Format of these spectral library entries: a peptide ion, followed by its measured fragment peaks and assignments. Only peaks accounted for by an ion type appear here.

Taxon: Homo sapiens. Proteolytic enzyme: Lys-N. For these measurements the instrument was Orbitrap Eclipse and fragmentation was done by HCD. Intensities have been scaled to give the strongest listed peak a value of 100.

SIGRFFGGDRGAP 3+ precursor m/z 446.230
120.081 = 21 (immonium F); 173.128 = 56 (a2); 187.107 = 1 (y2); 201.123 = 4 (b2); 214.131 = 2 (int. GR);
400.229 = 4 (y4); 414.248 = 2 (b4); 497.251 = 4 (y5-H2O); 547.283 = 2 (b10(2+)); 568.782 = 100 (y11(2+));
572.278 = 3 (y6); 611.314 = 3 (b12(2+)); 625.321 = 10 (y12(2+)); 629.299 = 13 (y7); 776.366 = 4 (y8);
923.438 = 4 (y9)
Confidence in the match: 0.99